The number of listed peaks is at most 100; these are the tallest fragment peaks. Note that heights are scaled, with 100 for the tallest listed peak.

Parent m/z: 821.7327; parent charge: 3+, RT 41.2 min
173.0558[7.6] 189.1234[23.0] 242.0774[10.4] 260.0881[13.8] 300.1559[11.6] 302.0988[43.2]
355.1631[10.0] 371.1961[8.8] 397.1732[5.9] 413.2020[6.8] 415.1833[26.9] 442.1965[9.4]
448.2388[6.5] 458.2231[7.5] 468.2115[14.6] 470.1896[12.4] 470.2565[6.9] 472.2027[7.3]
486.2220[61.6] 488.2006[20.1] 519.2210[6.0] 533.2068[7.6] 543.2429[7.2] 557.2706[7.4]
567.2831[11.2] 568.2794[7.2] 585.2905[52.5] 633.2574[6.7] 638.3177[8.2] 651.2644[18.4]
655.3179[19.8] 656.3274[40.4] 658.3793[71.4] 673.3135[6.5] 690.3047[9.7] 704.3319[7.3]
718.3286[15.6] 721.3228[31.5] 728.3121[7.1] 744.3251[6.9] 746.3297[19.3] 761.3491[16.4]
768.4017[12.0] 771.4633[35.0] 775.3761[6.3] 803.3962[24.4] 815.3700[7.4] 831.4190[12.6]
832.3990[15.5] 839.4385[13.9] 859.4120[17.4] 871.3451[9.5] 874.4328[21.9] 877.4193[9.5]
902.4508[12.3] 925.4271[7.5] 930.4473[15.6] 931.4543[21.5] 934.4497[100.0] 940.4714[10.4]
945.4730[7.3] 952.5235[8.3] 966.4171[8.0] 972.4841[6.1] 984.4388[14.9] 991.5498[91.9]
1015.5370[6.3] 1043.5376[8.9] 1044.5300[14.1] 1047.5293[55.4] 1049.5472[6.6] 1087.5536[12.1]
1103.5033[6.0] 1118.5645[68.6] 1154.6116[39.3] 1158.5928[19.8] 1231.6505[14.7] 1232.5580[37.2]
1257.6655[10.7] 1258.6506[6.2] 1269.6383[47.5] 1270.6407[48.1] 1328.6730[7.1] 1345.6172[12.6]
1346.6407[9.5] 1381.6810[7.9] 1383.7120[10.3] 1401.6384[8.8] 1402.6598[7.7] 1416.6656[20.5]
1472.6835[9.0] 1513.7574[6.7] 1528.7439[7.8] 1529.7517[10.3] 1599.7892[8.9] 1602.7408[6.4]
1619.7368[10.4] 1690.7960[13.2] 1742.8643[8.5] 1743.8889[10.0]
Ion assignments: y2 at 189.12 | y7 at 721.32 | y8 at 877.42 | y9 at 934.45 | y10 at 1047.53 | y11 at 1118.56 | y12 at 1231.65 | b2 at 173.06 | b3 at 302.10 | b4 at 415.18 | b5 at 486.22 | b6 at 585.29 | b7 at 656.33 | b8 at 803.40 | b9 at 874.43 | b11 at 1103.50 | b12 at 1232.56 | b13 at 1345.62 | b14 at 1416.67 | b15 at 1529.75 | b17 at 1742.86 | y5-H2O at 519.22 | y8-H2O at 859.41 | b4-H2O at 397.17 | b5-H2O at 468.21 | b6-H2O at 567.28 | b7-H2O at 638.32 | a5 at 458.22 | int(GEL) at 300.16 | int(GELA) at 371.20 | int(NDEI) at 472.20 | int(PSSTC[+57.0215]) at 533.21
Candidate peptides:
1) DGELAVAFANDEIAIGRPSSTC[+57.0215]IG (prob. 99%)
PTMs: carbamidomethylation on C22; Error: +0.6 ppm; Cleavages seen: 16 of 23; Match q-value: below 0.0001; Protein match: Uncharacterized protein (FEAC_30370, A0A0D8FPM5); Location: 686-709; Measured neutral mass: 2462.176 Da; Stretches of unproven order: D1-G2, N10-D11, P18-C22, I23-G24

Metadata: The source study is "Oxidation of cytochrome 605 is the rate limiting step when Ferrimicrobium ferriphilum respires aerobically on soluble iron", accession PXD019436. Taxon: Ferrimicrobium acidiphilum DSM 19497. Sample details: strain: DSM 19497; material: cells. The peptides come from proteins digested with trypsin. Acquisition: HCD on Orbitrap Fusion.